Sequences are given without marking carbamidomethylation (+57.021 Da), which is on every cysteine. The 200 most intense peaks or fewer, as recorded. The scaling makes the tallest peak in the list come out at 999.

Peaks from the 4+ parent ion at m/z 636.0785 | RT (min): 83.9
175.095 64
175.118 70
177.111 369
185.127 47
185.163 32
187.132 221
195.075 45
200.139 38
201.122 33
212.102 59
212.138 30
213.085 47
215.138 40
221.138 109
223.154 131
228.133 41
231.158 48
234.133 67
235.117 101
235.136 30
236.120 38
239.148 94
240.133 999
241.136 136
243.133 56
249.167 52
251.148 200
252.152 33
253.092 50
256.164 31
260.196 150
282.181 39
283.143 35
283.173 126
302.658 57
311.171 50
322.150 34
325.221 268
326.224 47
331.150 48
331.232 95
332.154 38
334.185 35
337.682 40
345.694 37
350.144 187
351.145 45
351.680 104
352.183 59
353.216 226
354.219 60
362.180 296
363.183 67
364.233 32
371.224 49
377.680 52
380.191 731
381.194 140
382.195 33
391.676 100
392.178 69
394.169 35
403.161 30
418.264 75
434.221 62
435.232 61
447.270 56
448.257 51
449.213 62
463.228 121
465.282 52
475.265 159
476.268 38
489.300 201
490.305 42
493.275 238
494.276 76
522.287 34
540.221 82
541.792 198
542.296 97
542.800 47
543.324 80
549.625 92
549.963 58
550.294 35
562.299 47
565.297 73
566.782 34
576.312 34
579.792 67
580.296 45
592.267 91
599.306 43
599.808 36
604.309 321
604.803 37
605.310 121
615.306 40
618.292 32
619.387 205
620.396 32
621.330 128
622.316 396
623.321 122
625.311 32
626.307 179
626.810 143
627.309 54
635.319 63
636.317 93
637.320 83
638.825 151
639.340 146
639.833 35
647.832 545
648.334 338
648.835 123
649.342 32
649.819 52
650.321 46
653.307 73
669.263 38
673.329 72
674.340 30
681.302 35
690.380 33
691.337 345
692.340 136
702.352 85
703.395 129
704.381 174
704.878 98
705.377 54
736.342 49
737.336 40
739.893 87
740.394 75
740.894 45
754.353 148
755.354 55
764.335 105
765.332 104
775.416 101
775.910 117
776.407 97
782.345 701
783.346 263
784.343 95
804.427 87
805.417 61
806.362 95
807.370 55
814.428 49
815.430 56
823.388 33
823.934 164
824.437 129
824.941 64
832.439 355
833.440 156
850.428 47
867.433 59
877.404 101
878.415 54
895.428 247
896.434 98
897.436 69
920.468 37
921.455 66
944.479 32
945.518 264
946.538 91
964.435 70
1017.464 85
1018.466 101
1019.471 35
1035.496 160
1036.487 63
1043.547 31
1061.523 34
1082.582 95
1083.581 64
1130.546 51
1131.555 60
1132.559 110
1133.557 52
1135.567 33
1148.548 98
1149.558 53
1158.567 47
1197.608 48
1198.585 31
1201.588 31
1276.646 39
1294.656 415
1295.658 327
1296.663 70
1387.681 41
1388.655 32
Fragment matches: 260.196 (y2 +LK) | 331.232 (y3 +A) | 418.264 (y4 +S) | 489.300 (y5 +A) | 703.395 (y7 +VD) | 832.439 (y8 +E) | 945.518 (y9 +I) | 1082.582 (y10 +H) | 541.792 (y10^2) | 1197.608 (y11 +D) | 599.306 (y11^2) | 1294.656 (y12 +P) | 647.832 (y12^2) | 739.893 (y14^2 +AL) | 775.416 (y15^2 +A) | 823.934 (y16^2 +P) | 549.625 (y16^3) | 243.133 (b2 +EL) | 380.191 (b3 +H) | 493.275 (b4 +I) | 622.316 (b5 +E) | 782.345 (b6 +C) | 391.676 (b6^2) | 895.428 (b7 +L) | 201.122 (y4-17^2) | 814.428 (y8-18) | 1276.646 (y12-18) | 638.825 (y12-18^2) | 815.430 (y16-17^2) | 362.180 (b3-18) | 475.265 (b4-18) | 604.309 (b5-18) | 302.658 (b5-18^2) | 764.335 (b6-18) | 215.138 (a2) | 465.282 (a4) | 754.353 (a6) | 867.433 (a7) | 185.127 (int(AL)) | 213.085 (int(PD)) | 223.154 (int(LH-28)) | 240.133 (int(PAA)) | 251.148 (int(LH)) | 253.092 (int(DH)) | 256.164 (int(AAL)) | 282.181 (int(LPA)) | 350.144 (int(PDH)) | 353.216 (int(LPAA)) | 364.233 (int(LHI)) | 403.161 (int(IEC)) | 463.228 (int(LPDH)) | 540.221 (int(HIEC)) | 565.297 (int(PAALPD)) | 592.267 (int(PDHIE)) | 691.337 (int(PDHIEV)) | 241.136 (int(PAA) 13C) | 252.152 (int(LH) 13C) | 351.145 (int(PDH) 13C) | 354.219 (int(LPAA) 13C) | 363.183 (b3-18 13C) | 381.194 (b3 13C) | 382.195 (b3 13C2) | 392.178 (b6^2 13C) | 476.268 (b4-18 13C) | 490.305 (y5 13C) | 494.276 (b4 13C) | 542.296 (y10^2 13C) | 542.800 (y10^2 13C2) | 549.963 (y16^3 13C) | 550.294 (y16^3 13C2) | 599.808 (y11^2 13C) | 605.310 (b5-18 13C) | 623.321 (b5 13C) | 648.334 (y12^2 13C) | 648.835 (y12^2 13C2) | 649.342 (y12^2 13C3) | 692.340 (int(PDHIEV) 13C) | 740.394 (y14^2 13C) | 740.894 (y14^2 13C2) | 755.354 (a6 13C) | 765.332 (b6-18 13C) | 783.346 (b6 13C) | 784.343 (b6 13C2) | 824.437 (y16^2 13C) | 824.941 (y16^2 13C2) | 833.440 (y8 13C) | 896.434 (b7 13C) | 897.436 (b7 13C2) | 1083.581 (y10 13C) | 1295.658 (y12 13C) | 1296.663 (y12 13C2)
Proposed sequence: ELHIECLPAALPDHIEVDASALK (prob. 0.99)
Modifications: only the fixed ones; Chemical formula: C112H181N29O36S; Precursor mass error: -3.8 ppm; Cleavages seen: 18 of 22; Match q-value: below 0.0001; Protein: Large ribosomal subunit protein bL25 (rplY, A0A0K2G7Z5); Protein positions: 132-154; Organism: Nitrospira moscoviensis; Neutral mass: 2540.285 Da

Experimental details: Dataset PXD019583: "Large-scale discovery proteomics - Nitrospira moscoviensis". Species sampled: Nitrospira moscoviensis. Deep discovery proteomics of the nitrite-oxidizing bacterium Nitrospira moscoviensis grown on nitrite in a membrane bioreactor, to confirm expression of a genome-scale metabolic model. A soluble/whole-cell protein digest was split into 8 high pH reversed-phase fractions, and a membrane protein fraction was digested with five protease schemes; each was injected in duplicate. Sample details: run type: fraction series; strain: M-1; genome: NZ_CP011801.1; material: cells; medium: NOB mineral salts medium with nitrite; setting: membrane bioreactor, steady state; extract: soluble protein fraction, high pH reversed-phase fractionated; fraction: high pH fraction 6. Protease used: trypsin. The measurements were made on Q Exactive.